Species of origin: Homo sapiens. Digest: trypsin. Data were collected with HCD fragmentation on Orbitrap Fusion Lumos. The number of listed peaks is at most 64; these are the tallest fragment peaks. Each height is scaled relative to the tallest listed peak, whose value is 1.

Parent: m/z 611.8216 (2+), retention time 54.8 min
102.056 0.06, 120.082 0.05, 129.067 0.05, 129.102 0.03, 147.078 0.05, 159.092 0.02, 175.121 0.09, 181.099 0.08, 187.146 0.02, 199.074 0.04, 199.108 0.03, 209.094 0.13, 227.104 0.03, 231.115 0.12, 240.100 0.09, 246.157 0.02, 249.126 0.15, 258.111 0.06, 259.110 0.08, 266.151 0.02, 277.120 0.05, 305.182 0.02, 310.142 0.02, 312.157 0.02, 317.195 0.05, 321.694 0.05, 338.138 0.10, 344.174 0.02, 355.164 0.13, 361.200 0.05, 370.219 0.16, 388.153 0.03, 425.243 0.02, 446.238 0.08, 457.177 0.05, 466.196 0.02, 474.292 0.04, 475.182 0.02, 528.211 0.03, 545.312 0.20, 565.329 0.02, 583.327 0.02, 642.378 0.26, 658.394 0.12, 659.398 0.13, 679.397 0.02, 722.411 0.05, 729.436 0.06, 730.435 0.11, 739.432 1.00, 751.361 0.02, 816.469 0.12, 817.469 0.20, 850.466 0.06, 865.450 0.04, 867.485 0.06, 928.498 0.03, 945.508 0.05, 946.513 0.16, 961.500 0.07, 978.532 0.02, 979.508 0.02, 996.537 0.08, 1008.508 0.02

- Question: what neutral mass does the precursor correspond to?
  Result 1221.629 Da; calc: (m/z − 1.00728) × 2.

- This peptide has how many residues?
  Length: 10 residues.

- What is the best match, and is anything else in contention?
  {"EPEQPPALWR": "very strong"}

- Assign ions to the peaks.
  175.121 y(1), 361.200 y(2), 474.292 y(3), 545.312 y(4), 642.378 y(5), 321.694 y(5)^2, 739.432 y(6), 370.219 y(6)^2, 867.485 y(7), 996.537 y(8), 227.104 b(2), 344.174 y(2)-NH3, 722.411 y(6)-NH3, 850.466 y(7)-NH3, 978.532 y(8)-H2O, 979.508 y(8)-NH3, 209.094 b(2)-H2O, 338.138 b(3)-H2O, 466.196 b(4)-H2O, 102.056 a(1), 199.108 a(2), 240.100 int(EQ-H2O), 258.111 int(EQ), 266.151 int(PPA), 355.164 int(PEQ), 159.092 immonium W

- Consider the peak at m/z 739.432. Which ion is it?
  That peak, m/z 739.432, is y(6): the last 6 residues (PPALWR), charge 1+.

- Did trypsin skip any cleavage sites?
  No missed cleavages.

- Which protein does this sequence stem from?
  Lysophosphatidylcholine acyltransferase 1 (LPCAT1, Q8NF37), residues 83 to 92.